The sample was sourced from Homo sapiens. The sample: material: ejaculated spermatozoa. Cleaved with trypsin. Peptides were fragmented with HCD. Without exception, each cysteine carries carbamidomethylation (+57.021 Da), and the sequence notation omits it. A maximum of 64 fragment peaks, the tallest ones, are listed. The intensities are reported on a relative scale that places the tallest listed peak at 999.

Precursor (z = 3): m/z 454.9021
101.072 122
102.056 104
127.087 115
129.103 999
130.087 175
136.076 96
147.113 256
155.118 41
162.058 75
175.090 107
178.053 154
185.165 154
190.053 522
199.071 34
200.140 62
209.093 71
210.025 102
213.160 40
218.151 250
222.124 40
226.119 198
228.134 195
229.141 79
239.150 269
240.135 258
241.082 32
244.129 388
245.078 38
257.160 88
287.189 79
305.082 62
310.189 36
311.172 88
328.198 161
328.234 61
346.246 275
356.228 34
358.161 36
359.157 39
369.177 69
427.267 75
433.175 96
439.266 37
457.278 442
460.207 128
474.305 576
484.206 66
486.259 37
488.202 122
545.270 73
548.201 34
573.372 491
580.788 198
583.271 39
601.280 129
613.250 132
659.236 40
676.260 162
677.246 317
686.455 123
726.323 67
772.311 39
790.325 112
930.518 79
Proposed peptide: [+43.0058]-M[+15.9949]DKNELVQKAK
Probability correct: 90%
Other contenders: none
Modifications: carbamylation on the N-terminus and oxidation on M1; Mass error: -9.4 ppm; Intensity explained: 49%; Bond coverage: 6 of 10; From protein: 14-3-3 protein zeta/delta (YWHAZ, P63104); Precursor neutral mass: 1361.684 Da; Order taken from the database: M1-E5
Explained peaks: 129.103 is y1-H2O; 474.305 is y4; 573.372 is y5; 457.278 is y4-NH3; 677.246 is b5; 346.246 is y3; 147.113 is y1; 218.151 is y2; 130.087 is y1-NH3; 328.198 is QKA internal; 686.455 is y6; 101.072 is imm. Q; 102.056 is imm. E; 287.189 is y5++; 229.141 is y4-NH3++; 427.267 is VQKA internal; 200.140 is y2-H2O; 328.234 is y3-H2O; 659.236 is b5-H2O; 356.228 is VQK internal